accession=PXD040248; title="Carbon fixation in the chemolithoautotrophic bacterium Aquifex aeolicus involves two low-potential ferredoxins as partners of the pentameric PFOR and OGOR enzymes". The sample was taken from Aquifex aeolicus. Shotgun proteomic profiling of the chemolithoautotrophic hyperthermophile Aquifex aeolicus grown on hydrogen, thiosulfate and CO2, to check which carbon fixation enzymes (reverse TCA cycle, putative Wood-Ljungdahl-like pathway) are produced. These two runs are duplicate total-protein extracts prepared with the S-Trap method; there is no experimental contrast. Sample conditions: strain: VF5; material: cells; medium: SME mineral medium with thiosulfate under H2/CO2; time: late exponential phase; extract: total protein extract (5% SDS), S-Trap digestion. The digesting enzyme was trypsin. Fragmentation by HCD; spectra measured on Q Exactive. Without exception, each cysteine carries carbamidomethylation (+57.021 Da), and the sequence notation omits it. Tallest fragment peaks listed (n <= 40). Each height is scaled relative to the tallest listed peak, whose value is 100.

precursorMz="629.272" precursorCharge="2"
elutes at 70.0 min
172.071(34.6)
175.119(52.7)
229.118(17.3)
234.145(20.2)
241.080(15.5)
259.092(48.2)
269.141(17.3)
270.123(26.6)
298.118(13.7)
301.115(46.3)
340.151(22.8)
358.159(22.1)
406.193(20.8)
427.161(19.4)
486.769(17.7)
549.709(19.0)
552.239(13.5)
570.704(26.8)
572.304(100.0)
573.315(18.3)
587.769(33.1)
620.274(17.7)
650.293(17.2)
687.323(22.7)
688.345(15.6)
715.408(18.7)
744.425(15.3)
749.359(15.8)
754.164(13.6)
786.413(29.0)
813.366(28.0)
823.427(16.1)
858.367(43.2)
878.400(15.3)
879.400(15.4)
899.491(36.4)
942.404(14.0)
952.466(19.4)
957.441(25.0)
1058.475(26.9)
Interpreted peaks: b2 = 172.071, y2 = 234.145, b3 = 301.115, y4 = 406.193, prec-H2O²⁺ = 620.274, y8 = 858.367, y9 = 957.441
Best match: NGEVSSMFN[Deamidated]GSK (about even, 45%)
Precursor neutral mass: 1256.529 Da